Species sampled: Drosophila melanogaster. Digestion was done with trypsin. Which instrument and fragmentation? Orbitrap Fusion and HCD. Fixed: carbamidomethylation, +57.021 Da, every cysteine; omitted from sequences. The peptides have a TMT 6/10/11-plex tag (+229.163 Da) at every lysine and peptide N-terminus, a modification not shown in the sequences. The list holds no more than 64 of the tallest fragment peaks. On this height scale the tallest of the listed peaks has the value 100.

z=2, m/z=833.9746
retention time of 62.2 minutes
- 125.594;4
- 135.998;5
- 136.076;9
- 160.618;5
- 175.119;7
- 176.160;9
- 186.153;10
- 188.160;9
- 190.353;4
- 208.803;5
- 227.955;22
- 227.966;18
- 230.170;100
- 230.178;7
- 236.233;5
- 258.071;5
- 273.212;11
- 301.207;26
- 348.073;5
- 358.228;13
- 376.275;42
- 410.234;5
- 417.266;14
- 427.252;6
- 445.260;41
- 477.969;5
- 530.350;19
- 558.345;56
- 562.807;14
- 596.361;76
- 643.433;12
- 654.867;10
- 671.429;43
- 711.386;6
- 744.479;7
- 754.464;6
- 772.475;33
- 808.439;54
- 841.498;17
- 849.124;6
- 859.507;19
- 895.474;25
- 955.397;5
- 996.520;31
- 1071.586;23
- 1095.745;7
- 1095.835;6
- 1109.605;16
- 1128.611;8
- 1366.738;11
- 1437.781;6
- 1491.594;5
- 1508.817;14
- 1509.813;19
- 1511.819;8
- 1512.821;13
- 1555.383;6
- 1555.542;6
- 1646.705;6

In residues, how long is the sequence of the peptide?
12 amino acid residues.

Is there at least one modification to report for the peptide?
No, none.

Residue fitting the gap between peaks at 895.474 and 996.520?
Delta = 101.046; match: threonine (T) (residue mass 101.048).

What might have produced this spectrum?
AGSLLTSPDGYK
Probability: 0.99

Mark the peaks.
230.170 (intact tag), 596.361 (y3), 558.345 (b4), 808.439 (y5), 671.429 (b5), 376.275 (y1), 445.260 (b3), 772.475 (b6), 996.520 (y7), 301.207 (b1), 895.474 (y6), 1071.586 (b9), 530.350 (a4), 859.507 (b7), 841.498 (b7-18), 1109.605 (y8), 417.266 (a3), 358.228 (b2), 643.433 (a5), 273.212 (a1), 1366.738 (y11), 136.076 (Imm-Y), 1128.611 (b10), 744.479 (a6), 754.464 (b6-18), 711.386 (y4), 427.252 (b3-18)

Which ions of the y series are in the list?
y1, y3, y4, y5, y6, y7, y8 and y11.